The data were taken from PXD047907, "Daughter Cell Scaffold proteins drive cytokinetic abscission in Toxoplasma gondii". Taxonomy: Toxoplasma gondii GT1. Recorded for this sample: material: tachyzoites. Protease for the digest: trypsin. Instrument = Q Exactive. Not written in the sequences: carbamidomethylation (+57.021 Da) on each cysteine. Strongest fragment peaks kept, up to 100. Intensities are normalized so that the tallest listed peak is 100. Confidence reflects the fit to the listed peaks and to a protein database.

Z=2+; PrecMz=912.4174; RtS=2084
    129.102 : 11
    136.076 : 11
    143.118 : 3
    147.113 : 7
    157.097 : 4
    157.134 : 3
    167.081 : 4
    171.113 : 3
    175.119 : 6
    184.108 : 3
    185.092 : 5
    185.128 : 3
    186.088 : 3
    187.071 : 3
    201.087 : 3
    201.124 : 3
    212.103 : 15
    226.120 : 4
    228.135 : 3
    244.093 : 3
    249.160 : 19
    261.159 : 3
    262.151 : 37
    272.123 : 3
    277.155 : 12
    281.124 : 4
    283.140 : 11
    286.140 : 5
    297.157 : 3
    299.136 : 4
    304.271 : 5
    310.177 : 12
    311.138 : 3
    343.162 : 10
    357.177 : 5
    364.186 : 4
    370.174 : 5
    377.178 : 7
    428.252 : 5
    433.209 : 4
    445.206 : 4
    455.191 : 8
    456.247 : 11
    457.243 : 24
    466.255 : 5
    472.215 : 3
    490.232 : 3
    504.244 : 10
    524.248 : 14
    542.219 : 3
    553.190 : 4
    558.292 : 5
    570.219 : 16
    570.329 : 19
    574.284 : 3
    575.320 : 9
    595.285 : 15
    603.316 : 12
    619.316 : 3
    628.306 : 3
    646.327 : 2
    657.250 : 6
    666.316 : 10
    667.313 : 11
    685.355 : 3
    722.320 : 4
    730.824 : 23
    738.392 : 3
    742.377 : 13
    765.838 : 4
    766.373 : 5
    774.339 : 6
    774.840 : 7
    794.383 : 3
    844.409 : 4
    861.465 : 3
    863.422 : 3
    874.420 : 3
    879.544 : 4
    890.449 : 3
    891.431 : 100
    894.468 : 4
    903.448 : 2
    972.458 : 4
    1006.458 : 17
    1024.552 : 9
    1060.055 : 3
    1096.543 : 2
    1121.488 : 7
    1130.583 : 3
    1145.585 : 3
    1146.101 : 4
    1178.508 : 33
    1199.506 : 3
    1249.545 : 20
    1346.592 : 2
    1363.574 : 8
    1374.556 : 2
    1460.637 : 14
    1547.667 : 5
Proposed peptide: YLSPNAGDDPQAAFDSR - confident
Modifications: none
Elemental formula: C78H114N22O29
Theoretical neutral mass: 1822.8122 Da
Precursor mass error: +4.4 ppm
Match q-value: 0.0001
Protein match: Zinc knuckle domain-containing protein (TGGT1_321560, S7VXQ9)
Peak annotations:
175.119	y1
262.151	y2
377.178	y3
524.248	y4
595.285	y5
666.316	y6
794.383	y7
891.431	y8
1006.458	y9
1121.488	y10
1178.508	y11
1249.545	y12
1460.637	y14
730.824	y14 2+
1547.667	y15
774.339	y15 2+
277.155	b2
364.186	b3
628.306	b6-H2O
249.160	a2
157.097	int SP-CO
167.081	int SP-H2O
184.108	int PN-CO
185.092	int SP
186.088	int NA
201.124	int LS
212.103	int PN
226.120	int PQ
244.093	int AGD
281.124	int SPN-H2O
283.140	int PNA
297.157	int PQA
299.136	int SPN
370.174	int SPNA
455.191	int PNAGD
570.219	int PNAGDD
136.076	immonium Y
774.840	y15 2+ M+1